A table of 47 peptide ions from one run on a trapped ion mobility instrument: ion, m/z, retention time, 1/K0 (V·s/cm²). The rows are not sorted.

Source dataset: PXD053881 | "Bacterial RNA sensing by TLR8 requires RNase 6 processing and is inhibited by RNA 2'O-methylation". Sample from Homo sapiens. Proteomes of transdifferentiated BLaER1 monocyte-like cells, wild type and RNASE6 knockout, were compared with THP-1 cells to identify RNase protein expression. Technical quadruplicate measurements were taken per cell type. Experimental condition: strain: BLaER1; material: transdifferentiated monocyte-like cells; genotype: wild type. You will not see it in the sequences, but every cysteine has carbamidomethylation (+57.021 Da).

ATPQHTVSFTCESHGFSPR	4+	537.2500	30.3	0.829
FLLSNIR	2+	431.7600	50.5	0.810
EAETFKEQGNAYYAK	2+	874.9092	20.2	1.076
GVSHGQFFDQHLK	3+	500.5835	23.1	0.810
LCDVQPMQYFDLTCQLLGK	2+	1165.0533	89.8	1.267
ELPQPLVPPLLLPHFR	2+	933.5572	86.9	1.142
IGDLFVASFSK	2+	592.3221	71.0	0.891
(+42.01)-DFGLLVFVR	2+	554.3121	94.7	0.886
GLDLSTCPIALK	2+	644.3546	65.6	0.929
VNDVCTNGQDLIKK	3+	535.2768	23.3	0.794
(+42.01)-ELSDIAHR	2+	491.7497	24.9	0.823
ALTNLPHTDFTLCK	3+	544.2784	57.1	0.816
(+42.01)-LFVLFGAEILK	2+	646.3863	95.4	0.999
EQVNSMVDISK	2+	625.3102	33.0	0.937
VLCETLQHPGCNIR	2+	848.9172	29.6	1.069
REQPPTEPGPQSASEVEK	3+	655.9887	17.2	0.834
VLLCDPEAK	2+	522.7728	27.7	0.903
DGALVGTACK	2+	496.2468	13.4	0.824
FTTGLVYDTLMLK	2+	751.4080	81.4	1.029
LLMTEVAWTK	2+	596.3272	64.3	0.909
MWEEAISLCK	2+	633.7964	59.4	0.926
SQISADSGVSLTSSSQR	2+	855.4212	31.1	1.076
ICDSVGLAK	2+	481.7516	19.9	0.835
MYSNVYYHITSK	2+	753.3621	34.1	1.024
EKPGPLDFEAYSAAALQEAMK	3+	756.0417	84.8	0.904
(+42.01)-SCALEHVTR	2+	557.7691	17.0	0.867
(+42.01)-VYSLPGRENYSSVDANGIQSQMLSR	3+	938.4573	90.9	0.995
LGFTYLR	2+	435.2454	50.2	0.804
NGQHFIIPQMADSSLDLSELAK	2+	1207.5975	82.2	1.324
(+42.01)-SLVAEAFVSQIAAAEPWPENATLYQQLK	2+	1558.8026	95.4	1.531
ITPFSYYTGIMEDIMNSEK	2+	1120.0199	94.9	1.245
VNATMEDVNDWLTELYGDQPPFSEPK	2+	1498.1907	92.4	1.427
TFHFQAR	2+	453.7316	13.8	0.815
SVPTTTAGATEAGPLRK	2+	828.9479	21.4	1.127
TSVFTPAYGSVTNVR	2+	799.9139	54.4	1.052
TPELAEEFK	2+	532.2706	38.8	0.861
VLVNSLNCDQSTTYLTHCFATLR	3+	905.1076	75.7	1.070
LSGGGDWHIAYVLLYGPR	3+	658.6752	85.0	0.848
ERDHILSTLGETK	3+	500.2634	23.4	0.787
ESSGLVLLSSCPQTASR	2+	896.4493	54.9	1.096
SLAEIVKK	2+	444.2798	14.9	0.789
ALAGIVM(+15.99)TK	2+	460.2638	44.8	0.804
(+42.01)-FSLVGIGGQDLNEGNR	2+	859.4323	79.0	1.067
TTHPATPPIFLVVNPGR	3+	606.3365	68.9	0.859
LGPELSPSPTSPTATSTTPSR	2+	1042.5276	43.7	1.165
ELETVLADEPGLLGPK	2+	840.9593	74.7	1.081
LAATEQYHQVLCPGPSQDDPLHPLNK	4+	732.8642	55.9	0.965